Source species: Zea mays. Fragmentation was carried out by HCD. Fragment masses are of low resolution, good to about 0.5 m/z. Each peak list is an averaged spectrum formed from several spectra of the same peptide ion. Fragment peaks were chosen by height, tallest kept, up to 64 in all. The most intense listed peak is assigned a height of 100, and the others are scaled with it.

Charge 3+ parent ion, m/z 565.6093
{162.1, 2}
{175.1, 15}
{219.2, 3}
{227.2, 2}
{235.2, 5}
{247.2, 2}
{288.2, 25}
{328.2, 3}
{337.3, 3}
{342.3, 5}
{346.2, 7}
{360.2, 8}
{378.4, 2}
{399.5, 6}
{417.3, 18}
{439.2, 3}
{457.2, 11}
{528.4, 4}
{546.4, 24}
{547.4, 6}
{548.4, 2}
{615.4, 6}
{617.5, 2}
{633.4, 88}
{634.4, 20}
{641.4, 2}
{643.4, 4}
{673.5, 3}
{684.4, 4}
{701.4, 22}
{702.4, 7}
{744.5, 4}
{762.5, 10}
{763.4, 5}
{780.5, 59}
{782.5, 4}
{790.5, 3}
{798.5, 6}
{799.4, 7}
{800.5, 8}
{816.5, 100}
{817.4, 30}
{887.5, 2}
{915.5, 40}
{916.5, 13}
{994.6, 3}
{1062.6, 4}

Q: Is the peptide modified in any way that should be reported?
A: Negative.

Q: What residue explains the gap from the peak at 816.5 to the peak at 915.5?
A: That is a gap of 99.0, so it matches valine (V) (residue mass 99.1).

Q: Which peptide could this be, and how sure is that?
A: DGQRPFDVFSEELR, probability 99%

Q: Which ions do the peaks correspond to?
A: 175.1 [y1]; 288.2 [y2]; 417.3 [y3]; 546.4 [y4]; 633.4 [y5]; 780.5 [y6]; 994.6 [y8]; 790.5 [y13 2+]; 457.2 [b4]; 701.4 [b6]; 816.5 [b7]; 915.5 [b8]; 1062.6 [b9]; 528.4 [y4-H2O]; 615.4 [y5-H2O]; 439.2 [b4-H2O]; 684.4 [b6-NH3]; 798.5 [b7-H2O]; 799.4 [b7-NH3]; 547.4 [y4 isotope]; 634.4 [y5 isotope]; 702.4 [b6 isotope]; 817.4 [b7 isotope]; 916.5 [b8 isotope]

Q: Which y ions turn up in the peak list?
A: y1, y2, y3, y4, y5, y6, y8 and y13.

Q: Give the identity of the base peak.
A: The ion at m/z 816.5 is b7, corresponding to the first 7 residues (DGQRPFD), charge 1+.

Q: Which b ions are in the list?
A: b4, b6, b7, b8 and b9.